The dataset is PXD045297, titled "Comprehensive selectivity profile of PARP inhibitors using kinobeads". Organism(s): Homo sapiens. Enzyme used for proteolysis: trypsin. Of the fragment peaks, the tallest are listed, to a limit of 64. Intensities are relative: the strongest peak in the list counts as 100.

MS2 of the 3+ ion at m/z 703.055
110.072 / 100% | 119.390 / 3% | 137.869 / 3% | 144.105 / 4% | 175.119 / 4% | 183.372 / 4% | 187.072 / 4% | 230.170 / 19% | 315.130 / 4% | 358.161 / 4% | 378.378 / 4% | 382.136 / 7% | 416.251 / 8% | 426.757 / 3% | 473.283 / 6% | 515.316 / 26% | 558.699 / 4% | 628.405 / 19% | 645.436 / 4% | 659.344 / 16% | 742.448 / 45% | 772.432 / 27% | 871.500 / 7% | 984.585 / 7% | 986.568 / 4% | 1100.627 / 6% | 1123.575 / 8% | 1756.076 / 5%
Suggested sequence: [TMT6plex]-WVLNHEDLVLGEQIGR (99%)
Modified residues: a TMT 6/10/11-plex tag on the N-terminus; Molecular formula: C92[13C]4H152N25[15N]O27; Theoretical neutral mass: 2106.1425 Da; Matched intensity: 87%; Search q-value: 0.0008; Protein match: Tyrosine-protein kinase Fes/Fps (FES, P07332); Protein positions: 554-569; Protein's organism: Homo sapiens; Neutral mass: 2106.143 Da; Order not shown by the fragments: H5-D7, G11-E12, Q13-G15
Peak assignments: 110.072: H immonium, 175.119: y1, 187.072: int. GE, 230.170: whole tag, 315.130: int. GEQ, 358.161: int. EDL, 382.136: int. HED, 416.251: b1, 473.283: y4, 515.316: b2, 628.405: b3, 659.344: y6, 742.448: b4, 772.432: y7, 871.500: y8, 984.585: y9, 1123.575: b7